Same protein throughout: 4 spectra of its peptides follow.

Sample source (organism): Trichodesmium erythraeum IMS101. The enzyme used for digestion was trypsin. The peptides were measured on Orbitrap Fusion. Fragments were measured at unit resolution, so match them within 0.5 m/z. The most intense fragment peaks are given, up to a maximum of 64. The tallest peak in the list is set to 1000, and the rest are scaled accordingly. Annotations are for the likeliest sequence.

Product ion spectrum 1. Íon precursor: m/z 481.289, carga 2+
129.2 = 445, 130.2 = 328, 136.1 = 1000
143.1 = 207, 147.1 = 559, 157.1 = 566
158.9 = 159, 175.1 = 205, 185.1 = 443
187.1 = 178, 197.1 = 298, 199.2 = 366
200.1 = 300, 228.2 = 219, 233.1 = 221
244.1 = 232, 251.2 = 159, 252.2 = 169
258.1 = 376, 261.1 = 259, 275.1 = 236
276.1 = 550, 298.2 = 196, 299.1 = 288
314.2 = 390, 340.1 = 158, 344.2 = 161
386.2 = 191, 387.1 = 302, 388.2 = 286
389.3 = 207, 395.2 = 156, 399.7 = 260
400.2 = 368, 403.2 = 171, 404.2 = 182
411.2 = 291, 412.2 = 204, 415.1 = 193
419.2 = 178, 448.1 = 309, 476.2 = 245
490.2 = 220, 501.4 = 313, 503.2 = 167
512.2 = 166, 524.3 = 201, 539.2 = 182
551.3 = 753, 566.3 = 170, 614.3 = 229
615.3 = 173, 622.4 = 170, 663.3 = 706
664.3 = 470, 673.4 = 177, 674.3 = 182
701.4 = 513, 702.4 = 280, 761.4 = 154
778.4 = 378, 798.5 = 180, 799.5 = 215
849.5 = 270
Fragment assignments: y1 147.1 | a2 233.1 | y4++ 251.2 | b2 261.1 | y2 275.1 | y7++ 400.2 | y4 501.4 | y5 614.3 | y6 701.4 | y6 isotope 702.4 | y7 798.5
Sequence: YPSILIQK
P(correct): 0.99

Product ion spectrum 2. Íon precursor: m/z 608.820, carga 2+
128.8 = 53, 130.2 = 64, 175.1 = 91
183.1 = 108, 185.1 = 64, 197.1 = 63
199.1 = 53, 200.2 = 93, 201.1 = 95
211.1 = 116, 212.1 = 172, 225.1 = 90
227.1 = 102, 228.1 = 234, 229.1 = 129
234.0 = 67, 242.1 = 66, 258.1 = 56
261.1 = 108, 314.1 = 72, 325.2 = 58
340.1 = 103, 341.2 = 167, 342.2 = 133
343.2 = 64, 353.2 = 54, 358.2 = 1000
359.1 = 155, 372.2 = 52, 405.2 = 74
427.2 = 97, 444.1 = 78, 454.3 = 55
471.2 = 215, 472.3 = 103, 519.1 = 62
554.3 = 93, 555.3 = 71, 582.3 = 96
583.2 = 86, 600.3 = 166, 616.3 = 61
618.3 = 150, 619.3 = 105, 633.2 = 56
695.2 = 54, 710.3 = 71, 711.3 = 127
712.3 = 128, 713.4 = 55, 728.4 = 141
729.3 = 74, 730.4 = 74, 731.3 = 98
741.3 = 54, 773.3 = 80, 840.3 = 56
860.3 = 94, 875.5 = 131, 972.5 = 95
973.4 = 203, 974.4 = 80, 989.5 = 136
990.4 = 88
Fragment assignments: a2 200.2 | b2-NH3 211.1 | b2 228.1 | y2 261.1 | a3 314.1 | b3-NH3 325.2 | y3-H2O 340.1 | y3-NH3 341.2 | b3 342.2 | y3 358.2 | y3 isotope 359.1 | y4-NH3 454.3 | y4 or b4-H2O 471.2 | y5-H2O 582.3 | y6-H2O 710.3 | y6 728.4 | y7 875.5 | y8 989.5 | y8 isotope 990.4
Sequence: LNNFQELPNK
P(correct): 0.99

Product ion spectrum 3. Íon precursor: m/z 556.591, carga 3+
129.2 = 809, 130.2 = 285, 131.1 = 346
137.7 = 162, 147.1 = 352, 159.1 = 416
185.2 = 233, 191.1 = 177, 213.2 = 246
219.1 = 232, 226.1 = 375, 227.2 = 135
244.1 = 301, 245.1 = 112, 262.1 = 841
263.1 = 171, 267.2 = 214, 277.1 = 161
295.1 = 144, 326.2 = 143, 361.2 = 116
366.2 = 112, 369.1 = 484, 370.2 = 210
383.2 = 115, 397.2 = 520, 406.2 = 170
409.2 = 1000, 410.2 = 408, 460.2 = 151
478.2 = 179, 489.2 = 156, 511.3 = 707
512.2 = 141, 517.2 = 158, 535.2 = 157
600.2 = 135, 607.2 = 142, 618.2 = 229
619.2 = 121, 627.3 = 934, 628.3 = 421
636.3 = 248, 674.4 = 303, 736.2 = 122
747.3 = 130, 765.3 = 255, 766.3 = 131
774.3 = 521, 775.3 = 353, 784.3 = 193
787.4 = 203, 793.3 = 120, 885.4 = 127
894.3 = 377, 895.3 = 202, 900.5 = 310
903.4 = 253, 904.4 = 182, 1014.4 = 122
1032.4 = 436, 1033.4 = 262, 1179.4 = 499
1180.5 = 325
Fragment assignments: a2 131.1 | y1 147.1 | b2 159.1 | y2-H2O 244.1 | y2 262.1 | b4 361.2 | b7++ 383.2 | y3 409.2 | b5 489.2 | y8++ or y13-H2O+++ 517.2 | b6-H2O 618.2 | y5 627.3 | y5 isotope 628.3 | b6 636.3 | b7-H2O 747.3 | b7 765.3 | b7 isotope 766.3 | y6 774.3 | y13++ 784.3 | y7-H2O 885.4 | b8 894.3 | b8 isotope 895.3 | y7 903.4 | y7 isotope 904.4 | y8-H2O 1014.4 | y8 1032.4 | y8 isotope 1033.4 | y9 1179.4 | y9 isotope 1180.5
Sequence: TGSDKFEEFAFFDK
P(correct): 0.99

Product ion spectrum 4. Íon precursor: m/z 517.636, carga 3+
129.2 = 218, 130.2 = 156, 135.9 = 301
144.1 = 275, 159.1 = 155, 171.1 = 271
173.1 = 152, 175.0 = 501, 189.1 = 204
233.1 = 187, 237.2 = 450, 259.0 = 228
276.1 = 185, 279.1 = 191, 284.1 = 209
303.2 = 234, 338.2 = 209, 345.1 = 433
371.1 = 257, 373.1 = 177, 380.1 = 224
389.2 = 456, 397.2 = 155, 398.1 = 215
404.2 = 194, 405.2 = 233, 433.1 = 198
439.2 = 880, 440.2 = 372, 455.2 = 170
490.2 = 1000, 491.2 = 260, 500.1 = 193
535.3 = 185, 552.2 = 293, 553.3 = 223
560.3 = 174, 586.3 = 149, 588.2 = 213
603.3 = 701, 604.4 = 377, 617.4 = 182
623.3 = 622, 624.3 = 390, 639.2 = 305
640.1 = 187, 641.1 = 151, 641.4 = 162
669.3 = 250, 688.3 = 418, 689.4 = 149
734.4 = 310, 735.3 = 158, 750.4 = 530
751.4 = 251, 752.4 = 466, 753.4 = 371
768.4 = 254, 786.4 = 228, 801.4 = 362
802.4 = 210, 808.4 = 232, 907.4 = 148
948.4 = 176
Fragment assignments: imm(Y) 135.9 | y1 175.0 | y2 276.1 | b6++ 345.1 | y3 389.2 | b3 405.2 | y4 490.2 | y4 isotope 491.2 | y5-NH3 586.3 | y5 603.3 | b5 617.4 | b6 688.3 | b6 isotope 689.4 | y6 750.4 | y6 isotope 751.4 | b7 801.4 | b7 isotope 802.4 | b8 948.4
Sequence: KLYPDALFITITR
P(correct): 0.99

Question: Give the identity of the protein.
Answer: Sulfotransferase (Tery_3131, Q10ZR3).

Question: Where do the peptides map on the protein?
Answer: YPSILIQK (125-132), LNNFQELPNK (199-208), KLYPDALFITITR (250-262), TGSDKFEEFAFFDK (371-384).

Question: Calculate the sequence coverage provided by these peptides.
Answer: 45 of 403 residues; coverage 11%.